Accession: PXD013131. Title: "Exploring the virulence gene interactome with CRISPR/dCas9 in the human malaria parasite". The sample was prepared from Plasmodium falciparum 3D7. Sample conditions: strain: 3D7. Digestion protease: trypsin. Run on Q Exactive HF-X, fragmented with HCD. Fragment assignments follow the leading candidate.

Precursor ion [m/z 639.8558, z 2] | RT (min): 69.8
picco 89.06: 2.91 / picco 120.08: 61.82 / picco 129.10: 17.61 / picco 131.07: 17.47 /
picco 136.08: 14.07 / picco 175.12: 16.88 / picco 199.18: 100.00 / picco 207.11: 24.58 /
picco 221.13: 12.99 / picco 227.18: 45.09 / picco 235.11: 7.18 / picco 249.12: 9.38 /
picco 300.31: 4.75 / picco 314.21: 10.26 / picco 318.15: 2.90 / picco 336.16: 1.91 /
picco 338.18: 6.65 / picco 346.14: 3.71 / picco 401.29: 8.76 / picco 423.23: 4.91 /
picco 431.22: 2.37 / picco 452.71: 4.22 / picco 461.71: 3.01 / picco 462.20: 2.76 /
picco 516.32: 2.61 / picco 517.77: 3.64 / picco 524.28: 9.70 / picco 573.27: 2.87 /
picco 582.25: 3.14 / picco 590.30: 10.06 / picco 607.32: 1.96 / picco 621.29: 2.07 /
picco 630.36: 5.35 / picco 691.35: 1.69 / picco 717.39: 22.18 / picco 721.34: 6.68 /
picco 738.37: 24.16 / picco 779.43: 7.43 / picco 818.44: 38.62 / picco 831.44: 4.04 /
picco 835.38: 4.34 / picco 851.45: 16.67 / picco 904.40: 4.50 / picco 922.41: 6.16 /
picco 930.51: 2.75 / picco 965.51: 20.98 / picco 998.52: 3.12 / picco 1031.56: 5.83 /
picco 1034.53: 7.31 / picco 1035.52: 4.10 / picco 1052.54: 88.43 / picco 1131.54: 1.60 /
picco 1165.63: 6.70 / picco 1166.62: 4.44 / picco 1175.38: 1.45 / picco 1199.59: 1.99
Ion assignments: y1 175.12 | y3 401.29 | y4 516.32 | y5 630.36 | y6 717.39 | y7 818.44 | y8 965.51 | y9 1052.54 | y10 1165.63 | b2 227.18 | b3 314.21 | y9-H2O 1034.53 | y9-NH3 1035.52 | y9-H2O^2 517.77 | a2 199.18 | internal SF-CO 207.11 | internal FT-CO 221.13 | internal SF 235.11 | internal FT 249.12 | internal SFT-H2O 318.15 | internal SFT 336.16 | immonium F 120.08
Proposed peptides:
1. LLSFTSNDILR | 0.99
Formula: C57H95N15O18
Calculated mass: 1277.6980 Da
Error: -0.7 ppm
Intensity explained: 70%
Bond coverage: 9 of 10
Organism: Plasmodium falciparum
Order taken from the database: none
Probable co-eluting peptide: KSM(ox)NIMNSFLVDTFEK, 3+, precursor 640.65. Ions: y3 423.23 | y4 524.28 | b5 590.30 | b6 721.34 | y6 738.37 | y7 851.45 | b8 922.41